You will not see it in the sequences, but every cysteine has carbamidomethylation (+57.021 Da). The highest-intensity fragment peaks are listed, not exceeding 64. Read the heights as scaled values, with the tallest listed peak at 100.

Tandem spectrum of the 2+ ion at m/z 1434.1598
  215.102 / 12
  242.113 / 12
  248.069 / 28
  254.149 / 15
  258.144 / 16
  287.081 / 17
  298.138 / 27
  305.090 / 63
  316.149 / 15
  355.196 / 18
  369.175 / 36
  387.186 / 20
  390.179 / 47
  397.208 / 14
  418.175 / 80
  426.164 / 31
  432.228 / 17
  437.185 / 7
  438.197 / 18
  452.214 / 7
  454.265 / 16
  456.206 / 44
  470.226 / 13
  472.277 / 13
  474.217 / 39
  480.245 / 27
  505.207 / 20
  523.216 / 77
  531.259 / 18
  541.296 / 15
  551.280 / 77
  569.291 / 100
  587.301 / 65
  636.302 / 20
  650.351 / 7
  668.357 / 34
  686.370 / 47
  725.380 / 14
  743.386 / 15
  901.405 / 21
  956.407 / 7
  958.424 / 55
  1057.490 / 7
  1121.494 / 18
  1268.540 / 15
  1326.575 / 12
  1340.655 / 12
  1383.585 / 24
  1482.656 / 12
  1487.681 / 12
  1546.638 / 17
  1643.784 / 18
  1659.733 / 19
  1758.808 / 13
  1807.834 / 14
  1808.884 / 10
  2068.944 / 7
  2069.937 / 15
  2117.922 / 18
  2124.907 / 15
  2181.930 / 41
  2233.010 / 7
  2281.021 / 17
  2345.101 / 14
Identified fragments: b2 (215.102); int. CS (248.069); int. VGP (254.149); y3-H2O (258.144); int. CSG-H2O (287.081); b3-H2O (298.138); int. CSG (305.090); b3 (316.149); b4-H2O (369.175); b4 (387.186); int. ICSG (418.175); int. YFD (426.164); int. YIC (437.185); b5-H2O (456.206); b5 (474.217); y5-H2O (505.207); y5 (523.216); b6-H2O (569.291); b6 (587.301); y6 (636.302); b7-H2O (668.357); b7 (686.370); b8-H2O (725.380); b8 (743.386); b14 (1340.655); b15 (1487.681); b17 (1643.784); b20 (2068.944); b20 13C (2069.937); y19 (2124.907); y20 (2181.930); y21 (2281.021); b22 (2345.101)
First choice: DVTASLVGPDAGKEM[+15.9949]GVYFDYICSGLS [firm, 99%]
Molecular formula: C125H191N29O44S2
Monoisotopic mass: 2866.3041 Da
Intensity explained: 63%
Measured neutral mass: 2866.305 Da
Order taken from the database: D1-V2, P9-E14, G16-V17, Y18-D20, C23-S27

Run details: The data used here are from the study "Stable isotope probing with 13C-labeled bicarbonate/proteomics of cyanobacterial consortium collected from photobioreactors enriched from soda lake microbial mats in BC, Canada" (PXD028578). Sample species: Phormidium sp. OSCR. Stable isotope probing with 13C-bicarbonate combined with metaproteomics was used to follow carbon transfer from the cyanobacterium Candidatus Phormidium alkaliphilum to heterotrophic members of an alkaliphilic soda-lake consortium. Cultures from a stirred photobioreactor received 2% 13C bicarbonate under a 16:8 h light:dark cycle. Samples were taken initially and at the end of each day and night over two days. The sample: material: cell pellet; treatment: 13C-bicarbonate (2% 13C); setting: stirred photobioreactor, 16:8 h light:dark. The protease here was trypsin. Which instrument and fragmentation? Q Exactive and HCD.